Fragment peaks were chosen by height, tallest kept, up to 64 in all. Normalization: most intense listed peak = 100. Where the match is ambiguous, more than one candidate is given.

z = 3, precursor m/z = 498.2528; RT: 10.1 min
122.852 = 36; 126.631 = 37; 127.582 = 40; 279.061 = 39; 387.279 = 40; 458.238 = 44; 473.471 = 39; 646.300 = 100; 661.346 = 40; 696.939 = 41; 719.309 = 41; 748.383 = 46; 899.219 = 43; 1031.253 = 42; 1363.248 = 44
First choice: RVDSMGVSEAQVSK 0.90
Modifications: none; Chemical formula: C60H105N19O23S; Calculated mass: 1491.7351 Da; Mass error: +1.0 ppm; Explained intensity: 34%; Source protein: Protein translocase subunit SecD (secD, A0A4P9CF03); Residues: 84-97; Residues the ladder does not order: R1-S4, M5-G6, E9-K14
Matched peaks:
122.852 = 36 ?; 126.631 = 37 ?; 127.582 = 40 ?; 279.061 = 39 ?; 387.279 = 40 ?; 458.238 = 44 b4; 473.471 = 39 ?; 646.300 = 100 b6; 661.346 = 40 y6; 696.939 = 41 ?; 719.309 = 41 ?; 748.383 = 46 y7; 899.219 = 43 ?; 1031.253 = 42 ?; 1363.248 = 44 ?

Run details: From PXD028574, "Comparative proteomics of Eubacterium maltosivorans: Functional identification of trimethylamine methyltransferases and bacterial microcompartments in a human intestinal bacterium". Material from Eubacterium maltosivorans was analysed. The sample: material: cells; medium: basal medium with 2.5 g/L peptone and 2.5 g/L yeast extract; treatment: carnitine; dose: 20 mM; time: late exponential phase. Peptides were generated by digestion with trypsin. The mass spectrometer used was Orbitrap Exploris 480, with HCD as the fragmentation method.